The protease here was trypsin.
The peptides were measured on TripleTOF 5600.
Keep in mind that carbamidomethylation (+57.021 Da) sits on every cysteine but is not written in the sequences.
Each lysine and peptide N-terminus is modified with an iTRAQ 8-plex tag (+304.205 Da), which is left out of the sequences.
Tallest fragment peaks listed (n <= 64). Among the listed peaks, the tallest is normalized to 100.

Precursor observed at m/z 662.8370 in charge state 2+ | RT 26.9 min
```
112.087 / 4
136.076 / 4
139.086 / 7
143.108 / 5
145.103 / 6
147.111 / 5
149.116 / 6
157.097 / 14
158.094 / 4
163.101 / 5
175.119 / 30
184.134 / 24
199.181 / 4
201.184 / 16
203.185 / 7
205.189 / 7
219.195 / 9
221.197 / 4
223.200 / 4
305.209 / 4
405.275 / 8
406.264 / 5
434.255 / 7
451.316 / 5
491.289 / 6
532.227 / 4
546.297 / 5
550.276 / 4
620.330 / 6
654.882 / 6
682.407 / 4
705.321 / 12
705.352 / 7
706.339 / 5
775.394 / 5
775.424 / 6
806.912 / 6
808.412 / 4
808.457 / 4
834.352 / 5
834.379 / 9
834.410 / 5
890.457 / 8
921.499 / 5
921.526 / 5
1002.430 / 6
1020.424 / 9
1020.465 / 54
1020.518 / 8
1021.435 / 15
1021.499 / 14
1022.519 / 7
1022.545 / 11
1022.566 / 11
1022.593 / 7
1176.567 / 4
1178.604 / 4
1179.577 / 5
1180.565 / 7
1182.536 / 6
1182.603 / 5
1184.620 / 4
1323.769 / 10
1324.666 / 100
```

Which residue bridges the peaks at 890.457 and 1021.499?
The spacing of 131.042 matches methionine (M), whose residue mass is 131.040.

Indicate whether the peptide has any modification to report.
No modification to report.

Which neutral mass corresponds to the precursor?
The calculation (m/z − 1.00728) × 2 returns 1323.659 Da.

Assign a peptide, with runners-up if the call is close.
* WEGVNMER	90%

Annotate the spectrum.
[(175.119, "y1"), (1021.499, "b6"), (705.321, "y6"), (834.379, "y7"), (890.457, "b5"), (491.289, "b1"), (620.330, "b2"), (532.227, "y4-NH3"), (305.209, "whole tag"), (158.094, "y1-NH3"), (112.087, "imm R-NH3")]

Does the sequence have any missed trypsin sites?
No site was missed.

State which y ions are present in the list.
y1, y6 and y7.